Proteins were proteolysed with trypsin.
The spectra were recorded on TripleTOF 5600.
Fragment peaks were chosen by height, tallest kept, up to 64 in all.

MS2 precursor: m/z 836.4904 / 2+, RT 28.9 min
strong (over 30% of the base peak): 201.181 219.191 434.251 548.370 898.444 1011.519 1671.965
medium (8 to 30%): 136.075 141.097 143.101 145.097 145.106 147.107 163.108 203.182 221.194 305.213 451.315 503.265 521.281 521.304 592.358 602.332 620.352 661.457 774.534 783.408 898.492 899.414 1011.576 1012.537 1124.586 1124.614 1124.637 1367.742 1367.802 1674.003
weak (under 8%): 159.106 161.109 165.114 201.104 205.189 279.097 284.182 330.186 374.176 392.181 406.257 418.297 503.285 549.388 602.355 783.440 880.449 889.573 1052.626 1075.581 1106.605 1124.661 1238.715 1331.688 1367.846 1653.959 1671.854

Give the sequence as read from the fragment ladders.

For precursor m/z 836.4904 and charge 2+: neutral mass 1670.966 Da.

y series read C-terminus first; origin at water plus a proton (19.018):
y1 451.315: +432.297 = K(+304.21)
y2 548.370: +97.055 = P
y3 661.457: +113.087 = L/I
y4 774.534: +113.077 = L/I
y5 889.573: +115.039 = D
y6 1052.626: +163.053 = Y
y ion 1238.715: +186.089 = possibly W, or S + V
Gap from the last y ion to MH+: 433.26 = E with the terminal +304.21

Take a proton (1.007) as the start and read the b series from the N-terminus:
b1 434.251: +433.244 = E with the terminal +304.21
b2 521.281: +87.030 = S
b3 620.352: +99.071 = V
b4 783.408: +163.056 = Y
b5 898.444: +115.036 = D
b6 1011.519: +113.075 = L/I
b7 1124.614: +113.095 = L/I
Taking water and the last b ion from MH+ leaves 529.35 = possibly K(+304.21) + P

Peptide: (itraq8)-ESVYDLLPK(itraq8) | calculated mass: 1670.970 Da. Telling L from I takes more than these masses.

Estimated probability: 99%
Fragment ions: {"136.075": "Imm-Y", "279.097": "int. YD", "305.213": "tag ion", "392.181": "int. YDL", "406.257": "a(1)", "434.251": "b(1)", "451.315": "y(1)", "503.285": "b(2)-H2O", "521.281": "b(2)", "548.370": "y(2)", "592.358": "a(3)", "602.355": "b(3)-H2O", "620.352": "b(3)", "661.457": "y(3)", "774.534": "y(4)", "783.408": "b(4)", "880.449": "b(5)-H2O", "889.573": "y(5)", "898.444": "b(5)", "1011.519": "b(6)", "1052.626": "y(6)", "1106.605": "b(7)-H2O", "1124.614": "b(7)", "1238.715": "y(8)", "1671.965": "prec"}